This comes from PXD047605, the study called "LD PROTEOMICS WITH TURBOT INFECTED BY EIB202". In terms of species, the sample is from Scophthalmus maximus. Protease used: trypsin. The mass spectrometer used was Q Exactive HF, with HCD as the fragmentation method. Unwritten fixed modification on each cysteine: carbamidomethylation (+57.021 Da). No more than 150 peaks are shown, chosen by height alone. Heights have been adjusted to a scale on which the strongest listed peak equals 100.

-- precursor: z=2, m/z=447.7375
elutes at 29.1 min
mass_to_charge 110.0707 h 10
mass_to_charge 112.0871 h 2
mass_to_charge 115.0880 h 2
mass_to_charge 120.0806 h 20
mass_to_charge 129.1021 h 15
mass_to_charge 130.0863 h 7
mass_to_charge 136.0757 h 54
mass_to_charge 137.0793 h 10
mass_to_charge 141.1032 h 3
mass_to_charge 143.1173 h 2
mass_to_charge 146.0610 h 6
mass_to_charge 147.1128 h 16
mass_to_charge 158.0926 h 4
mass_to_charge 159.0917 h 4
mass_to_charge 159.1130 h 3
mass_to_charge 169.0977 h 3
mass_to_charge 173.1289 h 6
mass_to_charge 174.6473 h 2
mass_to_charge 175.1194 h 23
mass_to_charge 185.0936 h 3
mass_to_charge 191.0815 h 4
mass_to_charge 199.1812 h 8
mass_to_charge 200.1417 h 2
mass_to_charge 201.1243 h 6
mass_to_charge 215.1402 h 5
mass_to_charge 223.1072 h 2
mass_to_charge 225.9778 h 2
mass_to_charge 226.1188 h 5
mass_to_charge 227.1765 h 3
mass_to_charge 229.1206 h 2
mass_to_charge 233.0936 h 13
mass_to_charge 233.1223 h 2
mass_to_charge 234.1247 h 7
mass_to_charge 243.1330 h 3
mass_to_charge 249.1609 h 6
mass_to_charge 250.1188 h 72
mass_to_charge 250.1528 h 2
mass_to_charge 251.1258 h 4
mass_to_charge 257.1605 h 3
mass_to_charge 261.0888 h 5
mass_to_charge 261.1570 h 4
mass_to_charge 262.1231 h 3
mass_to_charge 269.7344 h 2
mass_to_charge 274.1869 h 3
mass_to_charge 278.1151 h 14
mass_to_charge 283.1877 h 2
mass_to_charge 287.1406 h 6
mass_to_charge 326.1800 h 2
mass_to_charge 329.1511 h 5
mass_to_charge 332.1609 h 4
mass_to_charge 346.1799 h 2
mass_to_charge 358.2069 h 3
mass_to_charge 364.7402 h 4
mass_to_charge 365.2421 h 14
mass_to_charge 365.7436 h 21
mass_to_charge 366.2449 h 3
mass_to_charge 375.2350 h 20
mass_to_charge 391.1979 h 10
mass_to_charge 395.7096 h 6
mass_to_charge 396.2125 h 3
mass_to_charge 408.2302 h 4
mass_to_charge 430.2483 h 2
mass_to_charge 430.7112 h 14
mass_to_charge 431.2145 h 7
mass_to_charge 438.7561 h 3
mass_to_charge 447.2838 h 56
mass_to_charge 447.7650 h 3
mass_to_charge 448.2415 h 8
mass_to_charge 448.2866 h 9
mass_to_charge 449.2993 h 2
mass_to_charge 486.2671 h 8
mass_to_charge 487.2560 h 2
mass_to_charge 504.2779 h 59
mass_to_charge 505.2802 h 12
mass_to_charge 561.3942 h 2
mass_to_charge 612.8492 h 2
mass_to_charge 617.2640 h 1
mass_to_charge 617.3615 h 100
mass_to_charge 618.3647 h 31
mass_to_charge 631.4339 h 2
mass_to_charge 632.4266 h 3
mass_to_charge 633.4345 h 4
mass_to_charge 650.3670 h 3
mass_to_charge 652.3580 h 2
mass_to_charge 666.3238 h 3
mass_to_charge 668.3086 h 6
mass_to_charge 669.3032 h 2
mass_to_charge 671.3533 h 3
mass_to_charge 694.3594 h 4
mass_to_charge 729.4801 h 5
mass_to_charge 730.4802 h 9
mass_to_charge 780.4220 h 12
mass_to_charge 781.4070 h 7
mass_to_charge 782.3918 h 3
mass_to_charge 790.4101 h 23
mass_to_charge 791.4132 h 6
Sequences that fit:
  YNLELSR | tentative
Peak assignments: y1+ 175.12, y3+ 375.24, y4+ 504.28, y5+ 617.36, b2+ 278.12, b3+ 391.20, y1-NH3+ 158.09, y3-NH3+ 358.21, y4-H2O+ 486.27, y4-NH3+ 487.26, b2-NH3+ 261.09, a2+ 250.12, int. LS-CO 173.13, int. LS 201.12, int. LE-CO 215.14, int. LE 243.13, immonium R-NH3 112.09, immonium Y 136.08, immonium Y isotope 137.08, y4+ isotope 505.28, y5+ isotope 618.36